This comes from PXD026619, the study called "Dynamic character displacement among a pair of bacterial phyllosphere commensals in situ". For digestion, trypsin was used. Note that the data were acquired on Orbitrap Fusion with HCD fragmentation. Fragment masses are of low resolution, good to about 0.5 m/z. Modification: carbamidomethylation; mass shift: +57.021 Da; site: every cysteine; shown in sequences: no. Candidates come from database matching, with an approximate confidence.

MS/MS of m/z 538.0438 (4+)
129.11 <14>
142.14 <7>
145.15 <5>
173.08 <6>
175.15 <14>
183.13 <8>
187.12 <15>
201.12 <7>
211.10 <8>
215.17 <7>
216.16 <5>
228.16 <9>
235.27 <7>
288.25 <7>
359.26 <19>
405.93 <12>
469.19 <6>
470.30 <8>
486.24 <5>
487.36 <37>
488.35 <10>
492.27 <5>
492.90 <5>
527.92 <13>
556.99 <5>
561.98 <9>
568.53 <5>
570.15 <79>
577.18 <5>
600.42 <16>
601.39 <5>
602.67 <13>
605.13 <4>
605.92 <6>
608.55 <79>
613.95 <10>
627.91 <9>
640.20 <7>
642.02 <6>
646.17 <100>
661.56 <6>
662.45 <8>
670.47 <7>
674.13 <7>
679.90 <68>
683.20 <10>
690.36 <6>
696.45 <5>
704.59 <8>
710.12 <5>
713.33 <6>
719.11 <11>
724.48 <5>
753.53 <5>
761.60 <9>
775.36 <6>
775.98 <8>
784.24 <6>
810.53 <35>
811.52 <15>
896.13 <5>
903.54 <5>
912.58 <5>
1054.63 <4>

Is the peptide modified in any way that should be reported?
Negative.

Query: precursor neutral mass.
M = (m/z − 1.00728) × 4 = 2148.146 Da.

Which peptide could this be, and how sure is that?
INMSHGDQQSKIPLIQAIR
Estimated confidence: 99%

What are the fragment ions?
{"y1": 175.15, "b2-NH3": 211.10, "b2": 228.16, "y2": 288.25, "y3": 359.26, "y7²⁺": 405.93, "y4-NH3": 470.30, "y4": 487.36, "y4 M+1": 488.35, "y10²⁺": 570.15, "y5": 600.42, "y5 M+1": 601.39, "b11²⁺": 613.95, "b6": 640.20, "b12²⁺": 670.47, "y6-NH3": 696.45, "b13²⁺": 719.11, "y7": 810.53, "y7 M+1": 811.52}